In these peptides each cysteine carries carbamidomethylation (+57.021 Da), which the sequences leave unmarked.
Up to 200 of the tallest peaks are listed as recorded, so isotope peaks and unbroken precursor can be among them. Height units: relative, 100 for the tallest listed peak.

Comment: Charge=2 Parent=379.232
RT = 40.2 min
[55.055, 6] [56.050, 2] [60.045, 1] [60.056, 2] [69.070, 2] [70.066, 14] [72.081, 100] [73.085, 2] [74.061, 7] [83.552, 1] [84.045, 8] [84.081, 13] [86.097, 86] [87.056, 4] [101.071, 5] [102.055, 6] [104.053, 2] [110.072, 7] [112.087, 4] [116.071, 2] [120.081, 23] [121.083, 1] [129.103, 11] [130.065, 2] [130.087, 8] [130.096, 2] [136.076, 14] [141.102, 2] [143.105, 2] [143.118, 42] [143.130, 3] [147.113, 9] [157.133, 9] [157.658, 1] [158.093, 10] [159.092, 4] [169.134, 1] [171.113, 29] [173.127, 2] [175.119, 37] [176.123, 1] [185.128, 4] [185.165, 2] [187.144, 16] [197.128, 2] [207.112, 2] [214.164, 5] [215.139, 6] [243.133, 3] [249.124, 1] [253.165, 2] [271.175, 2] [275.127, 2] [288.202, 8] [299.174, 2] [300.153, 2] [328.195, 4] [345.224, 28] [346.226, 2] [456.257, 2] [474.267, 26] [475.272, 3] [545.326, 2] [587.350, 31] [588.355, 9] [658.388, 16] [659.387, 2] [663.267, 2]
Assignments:
m/z 175.119: y1+
m/z 288.202: y2+
m/z 345.224: y3+
m/z 474.267: y4+
m/z 587.350: y5+
m/z 658.388: y6+
m/z 171.113: b2+
m/z 158.093: y1-NH3+
m/z 271.175: y2-NH3+
m/z 328.195: y3-NH3+
m/z 456.257: y4-H2O+
m/z 143.118: a2+
m/z 157.133: internal AL-CO
m/z 185.128: internal AL
m/z 215.139: internal LE-CO
m/z 243.133: internal LE
m/z 300.153: internal LEG
m/z 72.081: immonium V
m/z 84.045: immonium E-H2O
m/z 86.097: immonium L/I
m/z 102.055: immonium E
m/z 112.087: immonium R-NH3
m/z 73.085: immonium V isotope
m/z 176.123: y1+ isotope
m/z 346.226: y3+ isotope
m/z 475.272: y4+ isotope
m/z 588.355: y5+ isotope
m/z 659.387: y6+ isotope
Leading candidate: VALEGLR
P(correct): 99%
Modified residues: none
Elemental formula: C33H60N10O10
Calculated mass: 756.4494 Da
Protein: Protein kinase domain-containing protein (DPMN_108067, A0A9D4K8C6)
Stretches of unproven order: none

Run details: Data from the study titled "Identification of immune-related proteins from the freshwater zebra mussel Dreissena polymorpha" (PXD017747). Species sampled: Dreissena polymorpha. Digestion of the proteins employed trypsin. The mass spectrometer was Q Exactive HF.